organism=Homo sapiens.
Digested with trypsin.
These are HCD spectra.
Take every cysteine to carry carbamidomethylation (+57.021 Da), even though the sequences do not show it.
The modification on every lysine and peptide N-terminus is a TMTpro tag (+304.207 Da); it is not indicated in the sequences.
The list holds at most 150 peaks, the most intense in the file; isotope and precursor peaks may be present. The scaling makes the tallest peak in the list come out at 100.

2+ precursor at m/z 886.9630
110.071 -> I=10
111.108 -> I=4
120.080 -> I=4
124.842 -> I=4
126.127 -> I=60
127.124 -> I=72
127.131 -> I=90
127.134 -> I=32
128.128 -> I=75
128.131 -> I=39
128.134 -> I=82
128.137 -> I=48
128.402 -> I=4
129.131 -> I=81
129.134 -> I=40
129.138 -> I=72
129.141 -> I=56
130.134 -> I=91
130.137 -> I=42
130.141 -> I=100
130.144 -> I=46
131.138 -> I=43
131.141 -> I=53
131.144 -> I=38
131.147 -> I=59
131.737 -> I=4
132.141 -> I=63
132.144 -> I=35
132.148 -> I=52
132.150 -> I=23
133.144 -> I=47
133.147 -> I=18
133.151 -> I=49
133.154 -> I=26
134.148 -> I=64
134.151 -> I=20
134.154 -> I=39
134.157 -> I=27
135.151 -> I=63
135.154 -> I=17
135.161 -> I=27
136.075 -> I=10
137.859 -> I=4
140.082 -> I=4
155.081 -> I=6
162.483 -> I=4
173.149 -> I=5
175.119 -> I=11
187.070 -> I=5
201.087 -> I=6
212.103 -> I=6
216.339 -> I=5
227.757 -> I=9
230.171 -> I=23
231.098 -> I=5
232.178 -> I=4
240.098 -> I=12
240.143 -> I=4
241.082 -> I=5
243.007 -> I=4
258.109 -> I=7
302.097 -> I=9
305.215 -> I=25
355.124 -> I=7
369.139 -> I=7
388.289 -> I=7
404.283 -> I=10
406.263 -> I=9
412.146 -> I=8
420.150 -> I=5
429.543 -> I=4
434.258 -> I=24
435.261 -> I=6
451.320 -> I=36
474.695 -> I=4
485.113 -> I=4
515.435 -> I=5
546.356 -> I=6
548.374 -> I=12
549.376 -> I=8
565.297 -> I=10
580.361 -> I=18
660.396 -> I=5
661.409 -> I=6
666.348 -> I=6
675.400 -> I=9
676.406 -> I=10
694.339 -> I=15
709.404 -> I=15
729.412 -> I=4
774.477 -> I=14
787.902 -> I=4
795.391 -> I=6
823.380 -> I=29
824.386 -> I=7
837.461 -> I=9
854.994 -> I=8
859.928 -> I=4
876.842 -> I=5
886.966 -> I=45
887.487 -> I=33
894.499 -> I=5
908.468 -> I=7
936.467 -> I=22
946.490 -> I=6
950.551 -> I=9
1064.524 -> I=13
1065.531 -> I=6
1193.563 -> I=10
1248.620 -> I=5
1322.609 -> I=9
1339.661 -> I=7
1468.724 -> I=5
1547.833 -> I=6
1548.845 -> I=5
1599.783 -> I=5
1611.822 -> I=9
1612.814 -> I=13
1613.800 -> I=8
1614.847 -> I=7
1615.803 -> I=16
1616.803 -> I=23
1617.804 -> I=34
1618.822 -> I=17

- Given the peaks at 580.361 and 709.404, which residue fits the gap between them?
  The two peaks differ by 129.043; this matches glutamate (E), residue mass 129.043.

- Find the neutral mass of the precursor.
  It comes to 1771.911 Da, via (m/z − 1.00728) × 2.

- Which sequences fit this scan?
  EMEELQEEK - near certain, 99%

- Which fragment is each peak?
  reporter 130.141; reporter 130.134; reporter 127.131; reporter 128.134; reporter 129.131; reporter 128.128; reporter 127.124; reporter 129.138; reporter 134.148; reporter 132.141; reporter 135.151; reporter 126.127; reporter 131.147; reporter 129.141; reporter 131.141; reporter 132.148; reporter 133.151; reporter 128.137; reporter 133.144; reporter 130.144; parent^2 886.966; reporter 131.138; reporter 130.137; reporter 129.134; reporter 134.154; reporter 128.131; reporter 131.144; y1 451.320; reporter 132.144; reporter 127.134; b4 823.380; reporter 135.161; reporter 134.157; reporter 133.154; intact tag 305.215; b1 434.258; reporter 132.150; b5 936.467; reporter 134.151; reporter 133.147; y2 580.361; reporter 135.154; b3 694.339; y3 709.404; b6 1064.524; b7 1193.563; b2 565.297; y4 837.461; b8 1322.609; a1 406.263; y5 950.551; y8 1339.661; b4 isotope 824.386; a5 908.468; a3 666.348; a4 795.391; b1 isotope 435.261; b6 isotope 1065.531

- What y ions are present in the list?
  y1, y2, y3, y4, y5 and y8.